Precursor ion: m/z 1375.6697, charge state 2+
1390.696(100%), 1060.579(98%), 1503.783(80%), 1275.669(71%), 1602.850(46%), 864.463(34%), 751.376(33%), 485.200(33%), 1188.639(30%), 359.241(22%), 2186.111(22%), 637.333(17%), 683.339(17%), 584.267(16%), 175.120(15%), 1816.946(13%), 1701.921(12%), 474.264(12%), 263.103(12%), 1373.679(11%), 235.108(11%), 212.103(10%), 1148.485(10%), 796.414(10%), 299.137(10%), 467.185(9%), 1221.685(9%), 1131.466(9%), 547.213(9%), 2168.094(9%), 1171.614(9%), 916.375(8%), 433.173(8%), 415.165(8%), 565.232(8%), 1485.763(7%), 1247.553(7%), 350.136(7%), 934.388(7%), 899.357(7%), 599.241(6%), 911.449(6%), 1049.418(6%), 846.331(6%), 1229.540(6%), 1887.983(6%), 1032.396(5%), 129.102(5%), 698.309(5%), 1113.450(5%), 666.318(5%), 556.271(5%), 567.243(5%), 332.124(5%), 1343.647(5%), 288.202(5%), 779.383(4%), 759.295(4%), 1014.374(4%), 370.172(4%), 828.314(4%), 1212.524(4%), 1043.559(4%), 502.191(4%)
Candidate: DFSTNPNSADVVLN(deam)SQPVLNYDALR
Match probability: 0.99
Mods: deamidation on N14 | Theoretical neutral mass: 2749.3195 Da | Explained intensity: 87% | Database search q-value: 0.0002
Peak annotations:
y1	175.120
NP internal	212.103
a2	235.108
b2	263.103
y2	288.202
PNS internal	299.137
b3-H2O	332.124
b3	350.136
y3	359.241
PNSA internal	370.172
b4-H2O	433.173
y4	474.264
PNSAD internal	485.200
b5-H2O	547.213
b5	565.232
PNSADV internal	584.267
y5	637.333
y6	751.376
b7-NH3	759.295
b8-NH3	846.331
y7	864.463
b9-H2O	916.375
b9	934.388
b10-NH3	1032.396
y9-NH3	1043.559
b10	1049.418
y9	1060.579
b11-NH3	1131.466
b11	1148.485
y10-NH3	1171.614
y10	1188.639
b12-H2O	1229.540
b12	1247.553
y11	1275.669
y12-NH3	1373.679
y12	1390.696
y13-H2O	1485.763
y13	1503.783
y14	1602.850
y15	1701.921
y16	1816.946
y17	1887.983
y20-H2O	2168.094
y20	2186.111

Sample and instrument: Digestion of the proteins employed trypsin.